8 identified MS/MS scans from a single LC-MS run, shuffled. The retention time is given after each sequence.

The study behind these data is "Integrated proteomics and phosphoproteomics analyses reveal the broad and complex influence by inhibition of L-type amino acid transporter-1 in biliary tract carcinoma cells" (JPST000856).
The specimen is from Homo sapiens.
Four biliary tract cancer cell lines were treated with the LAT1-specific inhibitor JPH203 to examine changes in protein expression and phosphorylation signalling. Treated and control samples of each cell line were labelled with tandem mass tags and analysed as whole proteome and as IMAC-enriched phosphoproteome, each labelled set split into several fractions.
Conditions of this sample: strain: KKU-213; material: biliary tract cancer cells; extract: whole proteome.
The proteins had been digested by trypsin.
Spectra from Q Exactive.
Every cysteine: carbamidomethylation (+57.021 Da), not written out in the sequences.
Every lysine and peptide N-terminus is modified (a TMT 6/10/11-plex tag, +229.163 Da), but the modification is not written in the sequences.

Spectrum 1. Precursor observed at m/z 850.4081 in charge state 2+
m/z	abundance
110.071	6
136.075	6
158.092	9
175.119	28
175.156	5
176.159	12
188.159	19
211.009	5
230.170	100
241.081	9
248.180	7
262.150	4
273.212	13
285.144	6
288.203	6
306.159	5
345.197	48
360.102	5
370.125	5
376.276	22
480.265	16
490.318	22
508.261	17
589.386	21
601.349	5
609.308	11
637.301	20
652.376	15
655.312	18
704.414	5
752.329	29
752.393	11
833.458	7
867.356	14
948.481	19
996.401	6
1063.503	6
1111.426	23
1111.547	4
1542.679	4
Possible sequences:
1. DYEN[Deamidated]DEDVNK (confidence 0.99)
Fragment ions: {"y1": 376.276, "y2": 490.318, "y3": 589.386, "y4": 704.414, "y5": 833.458, "y6": 948.481, "y7": 1063.503, "b1": 345.197, "b2": 508.261, "b3": 637.301, "b4": 752.329, "b5": 867.356, "b6": 996.401, "b7": 1111.426, "a2": 480.265, "a3": 609.308, "internal EN[Deamidated]D": 360.102, "immonium Y": 136.075, "tag ion": 230.170}
RT (min): 63.0

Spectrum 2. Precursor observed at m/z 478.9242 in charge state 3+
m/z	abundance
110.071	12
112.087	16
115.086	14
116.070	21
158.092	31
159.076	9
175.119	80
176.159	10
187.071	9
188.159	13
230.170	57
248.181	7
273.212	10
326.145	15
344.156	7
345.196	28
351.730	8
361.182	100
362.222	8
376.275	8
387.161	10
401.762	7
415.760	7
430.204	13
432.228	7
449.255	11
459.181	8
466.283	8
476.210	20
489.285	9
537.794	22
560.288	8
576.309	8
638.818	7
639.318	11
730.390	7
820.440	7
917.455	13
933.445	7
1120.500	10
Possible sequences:
1. DKQEN[Deamidated]GER (confidence 0.99)
Fragment ions: {"y1": 175.119, "y3": 361.182, "y4": 476.210, "b1": 345.196, "b2++": 351.730, "b3++": 415.760, "b5++": 537.794, "y1-NH3": 158.092, "y3-NH3": 344.156, "y4-NH3": 459.181, "internal GE-CO": 159.076, "internal GE": 187.071, "internal KQEN[Deamidated]": 730.390, "immonium R-NH3": 112.087, "tag ion": 230.170}
RT (min): 33.5

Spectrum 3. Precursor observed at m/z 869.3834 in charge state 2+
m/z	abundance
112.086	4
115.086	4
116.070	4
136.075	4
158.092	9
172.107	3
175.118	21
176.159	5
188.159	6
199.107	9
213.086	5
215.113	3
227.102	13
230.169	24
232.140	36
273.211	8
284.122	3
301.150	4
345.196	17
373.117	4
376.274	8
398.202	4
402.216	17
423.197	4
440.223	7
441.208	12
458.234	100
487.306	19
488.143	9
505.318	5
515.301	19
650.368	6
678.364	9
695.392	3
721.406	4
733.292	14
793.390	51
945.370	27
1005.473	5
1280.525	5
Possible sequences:
1. DGLYDPDCDPEGR (confidence 0.99)
Fragment ions: {"y1": 175.118, "y2": 232.140, "y4": 458.234, "y6": 733.292, "y8": 945.370, "b1": 345.196, "b2": 402.216, "b3": 515.301, "b4": 678.364, "b5": 793.390, "b7": 1005.473, "b9": 1280.525, "y1-NH3": 158.092, "y2-NH3": 215.113, "y4-H2O": 440.223, "y4-NH3": 441.208, "a3": 487.306, "a4": 650.368, "internal PE-CO": 199.107, "internal DP": 213.086, "internal PE": 227.102, "internal PEG": 284.122, "internal PDC": 373.117, "internal DPDC": 488.143, "immonium R-NH3": 112.086, "immonium Y": 136.075, "tag ion": 230.169}
RT (min): 73.6

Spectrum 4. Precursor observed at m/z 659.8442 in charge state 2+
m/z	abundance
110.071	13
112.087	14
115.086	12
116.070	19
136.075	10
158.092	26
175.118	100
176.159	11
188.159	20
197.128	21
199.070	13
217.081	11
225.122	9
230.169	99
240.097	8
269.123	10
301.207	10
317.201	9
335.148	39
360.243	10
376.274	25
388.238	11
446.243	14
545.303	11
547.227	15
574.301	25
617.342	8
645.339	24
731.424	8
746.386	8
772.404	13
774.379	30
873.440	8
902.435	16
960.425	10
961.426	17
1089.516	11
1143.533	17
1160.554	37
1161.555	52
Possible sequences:
1. SEQAEQLER (confidence 0.99)
Fragment ions: {"y1": 175.118, "y4": 545.303, "y7": 873.440, "b1": 317.201, "b2": 446.243, "b3": 574.301, "b4": 645.339, "b5": 774.379, "b6": 902.435, "y1-NH3": 158.092, "a4": 617.342, "a5": 746.386, "immonium R-NH3": 112.087, "tag ion": 230.169}
RT (min): 48.7

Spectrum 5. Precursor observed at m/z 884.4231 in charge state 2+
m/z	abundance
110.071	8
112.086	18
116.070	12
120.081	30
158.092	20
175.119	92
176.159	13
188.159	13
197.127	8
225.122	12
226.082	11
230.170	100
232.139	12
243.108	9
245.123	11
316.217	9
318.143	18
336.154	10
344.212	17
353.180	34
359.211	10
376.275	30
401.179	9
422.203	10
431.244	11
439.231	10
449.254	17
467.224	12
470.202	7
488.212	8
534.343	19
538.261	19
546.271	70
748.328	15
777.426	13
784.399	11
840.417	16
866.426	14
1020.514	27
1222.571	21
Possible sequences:
1. NSN[Deamidated]SDGGEGGEGTK (confidence 0.99)
Fragment ions: {"y1": 376.275, "y3": 534.343, "y6": 777.426, "y9": 1020.514, "y11": 1222.571, "b1": 344.212, "b2": 431.244, "b3": 546.271, "b5": 748.328, "a1": 316.217, "tag ion": 230.170}
RT (min): 40.7

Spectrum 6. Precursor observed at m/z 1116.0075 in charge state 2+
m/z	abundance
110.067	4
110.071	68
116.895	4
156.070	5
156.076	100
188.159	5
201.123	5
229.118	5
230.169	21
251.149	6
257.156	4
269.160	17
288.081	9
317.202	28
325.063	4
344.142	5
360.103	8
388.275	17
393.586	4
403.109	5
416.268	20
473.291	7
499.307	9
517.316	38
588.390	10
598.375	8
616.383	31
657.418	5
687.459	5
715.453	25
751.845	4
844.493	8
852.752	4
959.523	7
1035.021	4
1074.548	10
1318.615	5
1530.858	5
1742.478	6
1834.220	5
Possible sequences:
1. SVTVVEDDEDEDGDDLLH (confidence 0.99)
Fragment ions: {"y1": 156.076, "y2": 269.160, "b1": 317.202, "b2": 416.268, "b3": 517.316, "b4": 616.383, "b5": 715.453, "b6": 844.493, "b7": 959.523, "b8": 1074.548, "b10": 1318.615, "y2-H2O": 251.149, "b3-H2O": 499.307, "b4-H2O": 598.375, "a2": 388.275, "a4": 588.390, "a5": 687.459, "internal VT": 201.123, "internal VE": 229.118, "internal DGD": 288.081, "internal VED": 344.142, "internal EDD": 360.103, "internal DGDD": 403.109, "immonium H": 110.071, "tag ion": 230.169}
RT (min): 95.4

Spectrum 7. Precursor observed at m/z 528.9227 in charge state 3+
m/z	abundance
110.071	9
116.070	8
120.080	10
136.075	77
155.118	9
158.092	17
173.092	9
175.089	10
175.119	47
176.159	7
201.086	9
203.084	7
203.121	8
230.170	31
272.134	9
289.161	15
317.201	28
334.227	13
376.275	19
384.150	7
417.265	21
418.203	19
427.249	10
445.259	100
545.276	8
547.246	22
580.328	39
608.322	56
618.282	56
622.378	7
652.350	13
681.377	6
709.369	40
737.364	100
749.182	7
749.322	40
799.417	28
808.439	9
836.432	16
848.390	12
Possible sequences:
1. SQYEVMAEQ[Deamidated]NR (confidence 0.95)
2. SQYEVMAEQN[Deamidated]R (confidence 0.05)
Fragment ions for the leading candidate: {"y1": 175.119, "y2": 289.161, "y3": 418.203, "y4": 547.246, "y5": 618.282, "y6": 749.322, "y7": 848.390, "b1": 317.201, "b2": 445.259, "b3": 608.322, "b4": 737.364, "b5": 836.432, "y1-NH3": 158.092, "y2-NH3": 272.134, "b2-H2O": 427.249, "a2": 417.265, "a3": 580.328, "a4": 709.369, "a5": 808.439, "internal AE-CO": 173.092, "internal MA-CO": 175.089, "internal AE": 201.086, "internal MA": 203.084, "immonium Y": 136.075, "tag ion": 230.170}
RT (min): 69.3

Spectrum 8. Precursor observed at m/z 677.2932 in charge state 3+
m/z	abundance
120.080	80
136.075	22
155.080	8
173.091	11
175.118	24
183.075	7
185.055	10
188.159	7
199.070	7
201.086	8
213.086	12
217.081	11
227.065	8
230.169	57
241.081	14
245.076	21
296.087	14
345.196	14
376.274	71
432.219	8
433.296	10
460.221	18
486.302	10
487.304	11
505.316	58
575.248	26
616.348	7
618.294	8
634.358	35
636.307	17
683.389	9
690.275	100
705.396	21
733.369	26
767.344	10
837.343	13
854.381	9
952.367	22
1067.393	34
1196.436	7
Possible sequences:
1. DDDDFDDEEAEEK (confidence 0.90)
Fragment ions: {"y1": 376.274, "y2": 505.316, "y3": 634.358, "y4": 705.396, "b1": 345.196, "b2": 460.221, "b3": 575.248, "b4": 690.275, "b5": 837.343, "b6": 952.367, "b7": 1067.393, "b8": 1196.436, "y2-H2O": 487.304, "y3-H2O": 616.348, "internal EA-CO": 173.091, "internal EA-H2O": 183.075, "internal EA": 201.086, "internal DE-CO": 217.081, "internal DE-H2O": 227.065, "internal DE": 245.076, "immonium F": 120.080, "tag ion": 230.169}
RT (min): 74.2